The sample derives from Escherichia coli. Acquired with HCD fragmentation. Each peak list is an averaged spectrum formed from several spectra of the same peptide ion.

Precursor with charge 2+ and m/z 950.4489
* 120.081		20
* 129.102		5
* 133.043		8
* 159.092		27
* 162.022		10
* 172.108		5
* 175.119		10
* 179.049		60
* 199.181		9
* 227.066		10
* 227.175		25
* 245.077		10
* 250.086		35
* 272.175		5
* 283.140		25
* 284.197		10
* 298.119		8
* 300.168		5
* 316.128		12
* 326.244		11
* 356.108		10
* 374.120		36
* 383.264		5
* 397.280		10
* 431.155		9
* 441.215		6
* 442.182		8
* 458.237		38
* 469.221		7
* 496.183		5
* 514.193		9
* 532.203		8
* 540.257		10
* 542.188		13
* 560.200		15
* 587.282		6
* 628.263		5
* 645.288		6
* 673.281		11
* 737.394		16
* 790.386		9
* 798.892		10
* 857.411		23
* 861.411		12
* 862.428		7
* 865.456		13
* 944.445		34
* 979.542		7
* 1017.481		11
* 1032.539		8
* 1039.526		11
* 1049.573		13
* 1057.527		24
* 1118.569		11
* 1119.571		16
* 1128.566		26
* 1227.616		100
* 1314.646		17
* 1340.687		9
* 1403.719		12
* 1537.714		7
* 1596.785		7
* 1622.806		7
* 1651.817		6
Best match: EDEWLPIRPGTDGALAC[Carbamidomethyl], probability 0.99
Mods: carbamidomethylation on C17; Formula: C82H126N22O28S; Share of listed intensity explained: 46%; Protein match: Probable dimethyl sulfoxide reductase chain YnfF (ynfF, P77783)
Peak annotations: 1227.616 (y12), 179.049 (y1), 374.120 (b3), 250.086 (y2), 159.092 (W immonium), 560.200 (b4), 542.188 (b4-18), 316.128 (EW internal), 1017.481 (y10), 673.281 (b5), 1118.569 (b9-18), 1039.526 (b8), 245.077 (b2), 227.066 (b2-18), 356.108 (b3-18), 1340.687 (y13), 431.155 (DEW internal), 532.203 (a4), 298.119 (EW-18 internal), 133.043 (C(cam) immonium), 1537.714 (b14), 645.288 (a5), 272.175 (WL-28 internal), 300.168 (WL internal)